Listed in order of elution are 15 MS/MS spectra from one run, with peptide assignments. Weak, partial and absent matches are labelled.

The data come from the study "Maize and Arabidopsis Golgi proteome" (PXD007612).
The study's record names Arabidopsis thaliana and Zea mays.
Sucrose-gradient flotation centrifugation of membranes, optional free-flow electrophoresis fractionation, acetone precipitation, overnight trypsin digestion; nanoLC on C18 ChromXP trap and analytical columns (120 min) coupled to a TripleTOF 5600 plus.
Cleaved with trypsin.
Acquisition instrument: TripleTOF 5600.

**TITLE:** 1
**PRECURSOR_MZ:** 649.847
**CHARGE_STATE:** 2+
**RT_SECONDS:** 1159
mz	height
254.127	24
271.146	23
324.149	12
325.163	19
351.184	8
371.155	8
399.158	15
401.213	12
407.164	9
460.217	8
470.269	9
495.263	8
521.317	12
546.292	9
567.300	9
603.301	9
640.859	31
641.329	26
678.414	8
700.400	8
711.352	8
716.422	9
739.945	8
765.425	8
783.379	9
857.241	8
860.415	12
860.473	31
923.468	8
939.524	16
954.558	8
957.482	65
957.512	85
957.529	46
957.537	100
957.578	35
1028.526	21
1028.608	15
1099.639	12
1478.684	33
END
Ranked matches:
* QAAAPGSLGTAQAR, fairly confident
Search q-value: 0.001
Peak annotations: 546.292 y5, 603.301 y6 +G, 716.422 y7 +L, 860.473 y9 +GS, 957.512 y10 +P, 1028.526 y11 +A, 271.146 b3 +QAA, 939.524 y10-H2O, 470.269 y10-H2O++, 325.163 b4-NH3, 640.859 p-H2O++, 641.329 p-NH3++

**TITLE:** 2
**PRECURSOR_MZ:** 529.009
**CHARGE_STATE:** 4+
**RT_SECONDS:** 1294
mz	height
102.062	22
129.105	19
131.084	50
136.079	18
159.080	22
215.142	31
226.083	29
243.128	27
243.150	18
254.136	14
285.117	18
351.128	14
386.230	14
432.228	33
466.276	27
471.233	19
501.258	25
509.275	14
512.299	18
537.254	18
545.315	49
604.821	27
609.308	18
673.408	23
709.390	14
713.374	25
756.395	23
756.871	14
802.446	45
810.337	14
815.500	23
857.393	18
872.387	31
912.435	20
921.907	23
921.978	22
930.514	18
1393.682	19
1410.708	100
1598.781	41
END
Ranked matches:
* SAIENSTSDYDKEKLQER, confident
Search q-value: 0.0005
Peak annotations: 432.228 y3 +QER, 545.315 y4 +L, 673.408 y5 +K, 802.446 y6 +E, 604.821 y9++ +YDK, 1410.708 y11 +SD, 756.395 y12++ +T, 1598.781 y13 +S, 159.080 b2 +SA, 1393.682 y11-NH3, 912.435 y15-H2O++, 131.084 a2, 136.079 Y immonium

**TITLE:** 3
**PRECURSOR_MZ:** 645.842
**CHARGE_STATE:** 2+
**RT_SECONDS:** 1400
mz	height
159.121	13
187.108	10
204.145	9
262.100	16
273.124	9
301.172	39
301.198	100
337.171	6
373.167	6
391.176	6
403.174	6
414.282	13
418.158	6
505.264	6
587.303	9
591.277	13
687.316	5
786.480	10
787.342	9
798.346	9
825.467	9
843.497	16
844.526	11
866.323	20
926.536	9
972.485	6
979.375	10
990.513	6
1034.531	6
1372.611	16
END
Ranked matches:
* SVNM(ox)GTVATIPGK, fairly confident
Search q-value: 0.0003
Peak annotations: 204.145 y2 +GK, 301.198 y3 +P, 414.282 y4 +I, 786.480 y8, 843.497 y9 +G, 187.108 b2 +SV, 990.513 b10, 825.467 y9-H2O, 926.536 y10-CH4SO, 687.316 b7-H2O, 972.485 b10-H2O, 159.121 a2

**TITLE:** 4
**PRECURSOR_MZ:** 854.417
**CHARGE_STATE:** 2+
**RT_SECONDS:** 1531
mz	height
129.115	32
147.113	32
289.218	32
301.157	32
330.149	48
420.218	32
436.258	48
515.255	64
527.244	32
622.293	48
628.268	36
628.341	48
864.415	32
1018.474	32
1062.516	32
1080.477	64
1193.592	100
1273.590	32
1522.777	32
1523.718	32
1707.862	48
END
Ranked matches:
* GKDDVIESGAGGGEFAAK, fairly confident
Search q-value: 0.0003
Peak annotations: 147.113 y1 +K, 436.258 y4 +FAA, 864.415 y10, 1080.477 y12 +ES, 1193.592 y13 +I, 301.157 b3 +GKD, 515.255 b5 +DV, 628.341 b6 +I, 1062.516 y12-H2O, 628.268 b14-NH3++

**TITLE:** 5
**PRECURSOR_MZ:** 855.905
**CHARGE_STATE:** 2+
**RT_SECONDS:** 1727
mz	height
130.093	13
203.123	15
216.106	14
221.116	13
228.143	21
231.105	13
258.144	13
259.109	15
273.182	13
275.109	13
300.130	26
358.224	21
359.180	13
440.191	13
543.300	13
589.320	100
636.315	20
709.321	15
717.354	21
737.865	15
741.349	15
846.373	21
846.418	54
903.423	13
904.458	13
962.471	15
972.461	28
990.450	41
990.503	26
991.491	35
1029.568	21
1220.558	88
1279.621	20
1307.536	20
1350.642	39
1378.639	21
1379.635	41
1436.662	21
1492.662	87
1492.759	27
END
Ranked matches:
* RIFGDQEGSTESAGGLS, confident
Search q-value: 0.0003
Peak annotations: 589.320 b5, 717.354 b6 +Q, 846.418 b7 +E, 903.423 b8 +G, 990.450 b9 +S, 1220.558 b11 +TE, 1307.536 b12 +S, 1378.639 b13 +A, 1492.662 b15 +GG, 258.144 y3-H2O, 972.461 b9-H2O, 709.321 b14-H2O++, 962.471 a9, 1350.642 a13

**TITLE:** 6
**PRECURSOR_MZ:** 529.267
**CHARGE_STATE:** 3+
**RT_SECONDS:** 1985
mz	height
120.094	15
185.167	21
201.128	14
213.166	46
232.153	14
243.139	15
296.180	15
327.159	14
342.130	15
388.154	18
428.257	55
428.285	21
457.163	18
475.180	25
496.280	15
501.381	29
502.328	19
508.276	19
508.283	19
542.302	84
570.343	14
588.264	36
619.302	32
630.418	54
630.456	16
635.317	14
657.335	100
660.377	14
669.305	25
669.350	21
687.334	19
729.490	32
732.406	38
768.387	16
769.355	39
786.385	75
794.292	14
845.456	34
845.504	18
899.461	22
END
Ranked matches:
* ISGSAGDVLEDNPVGR, fairly confident
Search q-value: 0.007
Peak annotations: 428.257 y4, 542.302 y5 +N, 657.335 y6 +D, 786.385 y7 +E, 899.461 y8 +L, 201.128 b2 +IS, 588.264 b7, 687.334 b8 +V, 768.387 y7-H2O, 769.355 y7-NH3, 327.159 b4-H2O, 669.305 b8-H2O, 243.139 int LE

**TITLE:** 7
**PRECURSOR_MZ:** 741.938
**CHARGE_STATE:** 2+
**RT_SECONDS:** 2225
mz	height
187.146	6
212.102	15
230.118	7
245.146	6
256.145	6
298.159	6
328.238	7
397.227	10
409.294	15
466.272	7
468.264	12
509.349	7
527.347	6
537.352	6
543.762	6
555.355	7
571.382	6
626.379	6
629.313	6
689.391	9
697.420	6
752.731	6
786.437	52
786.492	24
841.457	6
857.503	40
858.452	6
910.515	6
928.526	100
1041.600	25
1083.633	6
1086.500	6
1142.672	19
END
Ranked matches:
* LVQTLAAPSVLSQR, fairly confident
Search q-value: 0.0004
Peak annotations: 689.391 y6, 786.437 y7 +P, 857.503 y8 +A, 928.526 y9 +A, 1041.600 y10 +L, 1142.672 y11 +T, 555.355 b5, 626.379 b6 +A, 697.420 b7 +A, 910.515 y9-H2O, 537.352 b5-H2O, 527.347 a5

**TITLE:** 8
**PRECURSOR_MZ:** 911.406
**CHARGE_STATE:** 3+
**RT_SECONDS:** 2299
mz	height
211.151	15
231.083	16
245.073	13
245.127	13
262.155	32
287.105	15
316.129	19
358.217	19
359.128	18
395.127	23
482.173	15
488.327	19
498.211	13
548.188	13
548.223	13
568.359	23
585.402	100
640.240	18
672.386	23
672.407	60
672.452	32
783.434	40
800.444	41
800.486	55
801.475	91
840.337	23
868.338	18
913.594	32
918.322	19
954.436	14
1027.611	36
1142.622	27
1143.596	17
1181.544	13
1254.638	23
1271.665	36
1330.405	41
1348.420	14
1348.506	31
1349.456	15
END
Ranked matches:
* EGEDYASDHGGDDIEDNLQSPLISR, fairly confident
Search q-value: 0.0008
Peak annotations: 262.155 y2 +SR, 488.327 y4 +LI, 672.407 y6 +SP, 800.444 y7 +Q, 1027.611 y9 +NL, 1142.622 y10 +D, 1271.665 y11 +E, 1348.420 b13, 245.127 y2-NH3, 358.217 y3-NH3, 568.359 y5-NH3, 783.434 y7-NH3, 1254.638 y11-NH3, 1330.405 b13-H2O

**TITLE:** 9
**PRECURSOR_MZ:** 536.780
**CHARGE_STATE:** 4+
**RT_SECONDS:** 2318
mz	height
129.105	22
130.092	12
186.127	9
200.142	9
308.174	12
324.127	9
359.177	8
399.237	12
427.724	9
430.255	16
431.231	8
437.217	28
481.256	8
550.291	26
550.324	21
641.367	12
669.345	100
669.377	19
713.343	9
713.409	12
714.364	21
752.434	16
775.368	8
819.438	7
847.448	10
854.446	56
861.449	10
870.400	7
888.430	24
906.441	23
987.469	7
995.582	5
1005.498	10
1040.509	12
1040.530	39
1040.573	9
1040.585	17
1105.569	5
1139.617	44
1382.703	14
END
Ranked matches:
* IGHELPDGSVVWGKPYSFR, confident
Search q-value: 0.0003
Peak annotations: 669.345 y5, 854.446 y7 +GK, 427.724 y7++, 1040.530 y8 +W, 1139.617 y9 +V, 1382.703 y12 +GSV, 987.469 y17++, 308.174 b3 +IGH, 437.217 b4 +E, 550.291 b5 +L, 906.441 b9, 1005.498 b10 +V, 888.430 b9-H2O, 186.127 int GK, 324.127 int GHE

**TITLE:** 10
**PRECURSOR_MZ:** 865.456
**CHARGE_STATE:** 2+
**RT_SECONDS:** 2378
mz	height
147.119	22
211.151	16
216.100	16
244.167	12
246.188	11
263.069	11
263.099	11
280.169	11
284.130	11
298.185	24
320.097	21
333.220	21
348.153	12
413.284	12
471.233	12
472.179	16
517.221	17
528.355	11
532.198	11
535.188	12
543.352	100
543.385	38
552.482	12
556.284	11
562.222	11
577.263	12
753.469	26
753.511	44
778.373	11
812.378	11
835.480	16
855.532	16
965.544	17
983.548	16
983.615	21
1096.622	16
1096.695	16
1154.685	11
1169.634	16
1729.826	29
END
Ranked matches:
* VSQDM(ox)GIETPIPISVK, fairly confident
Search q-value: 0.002
Peak annotations: 147.119 y1 +K, 246.188 y2 +V, 333.220 y3 +S, 543.352 y5 +PI, 753.469 y7 +PI, 983.548 y9 +ET, 1096.695 y10 +I, 965.544 y9-H2O, 812.378 b8-CH4SO, 280.169 int PIS-H2O, 298.185 int PIS, 320.097 int DM(ox)G

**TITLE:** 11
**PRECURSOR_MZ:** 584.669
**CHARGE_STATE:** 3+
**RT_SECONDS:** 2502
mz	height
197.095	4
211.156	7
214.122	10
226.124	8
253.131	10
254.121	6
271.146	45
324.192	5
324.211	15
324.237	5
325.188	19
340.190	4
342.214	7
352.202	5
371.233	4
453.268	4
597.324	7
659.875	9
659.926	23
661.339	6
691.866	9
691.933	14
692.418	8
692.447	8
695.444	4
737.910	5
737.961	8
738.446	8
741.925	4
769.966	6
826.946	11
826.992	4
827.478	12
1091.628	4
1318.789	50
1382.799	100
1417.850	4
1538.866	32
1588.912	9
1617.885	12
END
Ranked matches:
* VNGVPIELIRPEM(ox)LR, leaning
* VNGVPIELLRPEM(ox)LR, doubtful
The sequence fits with Ile and with Leu.
Peak annotations under the best match: 661.339 y5, 1382.799 y11, 1538.866 y13 +GV, 769.966 y13++, 826.946 y14++ +N, 214.122 b2 +VN, 271.146 b3 +G, 1091.628 b10, 1318.789 y11-CH4SO, 1417.850 y12-CH4SO, 197.095 b2-NH3, 253.131 b3-H2O, 254.121 b3-NH3, 352.202 b4-H2O, 340.190 int PIE, 453.268 int PIEL

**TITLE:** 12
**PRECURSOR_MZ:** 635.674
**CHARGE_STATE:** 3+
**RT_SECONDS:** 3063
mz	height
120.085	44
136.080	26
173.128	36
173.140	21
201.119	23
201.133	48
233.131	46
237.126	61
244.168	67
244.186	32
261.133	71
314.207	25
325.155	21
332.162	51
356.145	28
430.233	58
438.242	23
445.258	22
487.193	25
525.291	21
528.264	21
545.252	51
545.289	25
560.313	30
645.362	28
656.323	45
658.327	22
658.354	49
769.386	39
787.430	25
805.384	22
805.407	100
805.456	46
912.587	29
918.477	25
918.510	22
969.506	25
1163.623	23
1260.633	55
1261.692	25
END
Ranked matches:
* SLLPYAPGSTIFLDGEPK, confident
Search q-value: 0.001
Peak annotations: 244.168 y2 +PK, 430.233 y4 +GE, 545.252 y5 +D, 658.327 y6 +L, 805.407 y7 +F, 918.477 y8 +I, 1163.623 y11 +GST, 1260.633 y12 +P, 201.119 b2 +SL, 314.207 b3 +L, 645.362 b6 +PYA, 787.430 y7-H2O, 545.289 y10-NH3++, 969.506 b10-H2O, 173.128 a2, 332.162 int PYA

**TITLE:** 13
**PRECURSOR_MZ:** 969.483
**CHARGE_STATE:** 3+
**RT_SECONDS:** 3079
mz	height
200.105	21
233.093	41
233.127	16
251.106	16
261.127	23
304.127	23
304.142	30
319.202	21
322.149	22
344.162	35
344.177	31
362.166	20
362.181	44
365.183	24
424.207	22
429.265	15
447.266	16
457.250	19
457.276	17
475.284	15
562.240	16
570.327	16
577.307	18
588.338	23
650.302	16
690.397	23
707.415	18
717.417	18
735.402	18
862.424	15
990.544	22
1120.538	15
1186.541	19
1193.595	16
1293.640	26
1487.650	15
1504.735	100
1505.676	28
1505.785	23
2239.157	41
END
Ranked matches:
* YSAAQFPYTLLFPNTSDKGDNTGVTAK, fairly confident
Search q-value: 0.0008
Peak annotations: 319.202 y3 +TAK, 475.284 y5 +GV, 690.397 y7 +NT, 862.424 y9 +GD, 990.544 y10 +K, 1293.640 y13 +TSD, 1504.735 y15 +PN, 2239.157 y21, 1193.595 y22++ +F, 251.106 b2 +YS, 322.149 b3 +A, 457.276 y5-H2O, 1487.650 y15-NH3, 233.093 b2-H2O, 304.127 b3-H2O, 650.302 b6-H2O, 200.105 int AQ, 233.127 int PY-CO, 261.127 int PY, 344.162 int PYT-H2O, 362.181 int PYT, 588.338 int PYTLL

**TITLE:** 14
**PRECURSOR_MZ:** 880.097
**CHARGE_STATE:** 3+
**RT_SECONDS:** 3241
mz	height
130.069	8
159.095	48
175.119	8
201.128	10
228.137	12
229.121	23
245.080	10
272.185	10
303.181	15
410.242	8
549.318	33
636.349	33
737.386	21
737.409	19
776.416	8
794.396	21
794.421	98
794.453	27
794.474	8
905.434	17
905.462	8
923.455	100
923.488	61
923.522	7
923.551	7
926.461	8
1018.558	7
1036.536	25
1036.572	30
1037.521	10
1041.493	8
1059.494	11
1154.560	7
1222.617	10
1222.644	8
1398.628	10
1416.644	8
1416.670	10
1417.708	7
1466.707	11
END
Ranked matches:
* VELGTGTTDANIDEWLEGTSFVQR, confident
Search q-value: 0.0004
Peak annotations: 175.119 y1 +R, 303.181 y2 +Q, 549.318 y4 +FV, 636.349 y5 +S, 737.386 y6 +T, 794.421 y7 +G, 923.455 y8 +E, 1036.536 y9 +L, 1222.617 y10 +W, 1466.707 y12 +DE, 1041.493 y18++, 229.121 b2 +VE, 1059.494 b11, 1416.644 b14 +IDE, 776.416 y7-H2O, 905.434 y8-H2O, 1018.558 y9-H2O, 1154.560 b12-H2O, 1398.628 b14-H2O, 201.128 a2, 228.137 int NI, 245.080 int DE

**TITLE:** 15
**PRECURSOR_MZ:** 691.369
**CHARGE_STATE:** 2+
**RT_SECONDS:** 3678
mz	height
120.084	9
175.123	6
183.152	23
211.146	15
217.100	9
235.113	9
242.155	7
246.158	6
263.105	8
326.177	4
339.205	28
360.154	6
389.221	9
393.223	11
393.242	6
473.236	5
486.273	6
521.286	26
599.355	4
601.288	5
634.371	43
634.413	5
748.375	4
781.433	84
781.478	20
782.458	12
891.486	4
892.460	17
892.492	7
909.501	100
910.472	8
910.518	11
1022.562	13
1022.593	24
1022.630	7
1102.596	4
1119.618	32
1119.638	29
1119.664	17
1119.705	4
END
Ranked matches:
* FDPLQFLQFAR, confident
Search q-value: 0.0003
Peak annotations: 175.123 y1 +R, 246.158 y2 +A, 393.223 y3 +F, 521.286 y4 +Q, 634.371 y5 +L, 781.433 y6 +F, 909.501 y7 +Q, 1022.593 y8 +L, 1119.638 y9 +P, 263.105 b2 +FD, 360.154 b3 +P, 473.236 b4 +L, 601.288 b5 +Q, 748.375 b6 +F, 892.460 y7-NH3, 1102.596 y9-NH3, 120.084 a1, 235.113 a2, 183.152 int PL-CO, 211.146 int PL, 242.155 int LQ, 326.177 int DPL, 339.205 int PLQ, 389.221 int LQF, 486.273 int PLQF, 599.355 int PLQFL, 910.518 y7 M+1